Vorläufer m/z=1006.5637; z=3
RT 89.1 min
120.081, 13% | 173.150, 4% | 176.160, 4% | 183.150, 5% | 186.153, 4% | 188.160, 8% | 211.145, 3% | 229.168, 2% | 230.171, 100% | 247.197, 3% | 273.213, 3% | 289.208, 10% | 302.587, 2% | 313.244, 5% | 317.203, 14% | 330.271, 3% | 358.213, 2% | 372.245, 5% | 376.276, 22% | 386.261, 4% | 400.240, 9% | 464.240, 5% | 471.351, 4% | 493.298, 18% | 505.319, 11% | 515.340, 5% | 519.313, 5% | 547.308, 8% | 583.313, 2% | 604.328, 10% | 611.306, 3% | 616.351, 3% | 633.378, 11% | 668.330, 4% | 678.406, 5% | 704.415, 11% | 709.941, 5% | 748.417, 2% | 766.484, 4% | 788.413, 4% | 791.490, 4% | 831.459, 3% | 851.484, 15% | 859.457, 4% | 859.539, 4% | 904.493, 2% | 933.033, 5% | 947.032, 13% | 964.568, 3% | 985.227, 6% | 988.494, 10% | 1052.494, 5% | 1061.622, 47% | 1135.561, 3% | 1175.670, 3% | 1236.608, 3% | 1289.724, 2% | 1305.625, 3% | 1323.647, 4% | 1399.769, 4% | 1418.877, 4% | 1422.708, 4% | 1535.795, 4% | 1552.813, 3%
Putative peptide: (tmt)-SM(ox)FGPSAEFTSVLK(tmt)PIFAQEK(tmt) [99%]
PTMs: a TMT 6/10/11-plex tag on the N-terminus, oxidation on M2, a TMT 6/10/11-plex tag on K14 and a TMT 6/10/11-plex tag on K21 | Chemical formula: C131[13C]12H224N27[15N]3O38S | Calculated monoisotopic mass: 3016.6552 Da | Precursor error: +4.7 ppm | Bonds covered: 15 of 20 | Source protein: Myomesin-3 (Myom3, A2ABU4) | Taxon: Mus musculus | Neutral mass: 3016.669 Da
Labelled peaks: Imm-F = 120.081; cleaved tag = 230.171; a1 = 289.208; b1 = 317.203; internal-PIF = 358.213; y1 = 376.276; b2-CH4SO = 400.240; b2 = 464.240; y2 = 505.319; b3-CH4SO = 547.308; a3 = 583.313; b4-CH4SO = 604.328; b3 = 611.306; y3-NH3 = 616.351; y3 = 633.378; b4 = 668.330; y4 = 704.415; y8²⁺ = 709.941; y9²⁺ = 766.484; b6-CH4SO = 788.413; y5 = 851.484; b7-CH4SO = 859.457; y11²⁺ = 859.539; y6 = 964.568; parent-CH4SO³⁺ = 985.227; b8-CH4SO = 988.494; b8 = 1052.494; y7 = 1061.622; b9-CH4SO = 1135.561; y17²⁺ = 1175.670; b10-CH4SO = 1236.608; b11-CH4SO = 1323.647; y8 = 1418.877; b12-CH4SO = 1422.708; b13-CH4SO = 1535.795

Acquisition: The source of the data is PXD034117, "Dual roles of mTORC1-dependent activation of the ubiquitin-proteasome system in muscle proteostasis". The sample under study is from Mus musculus. Conditions of this sample: material: skeletal muscle. The digestion used trypsin. The instrument used was Q Exactive HF.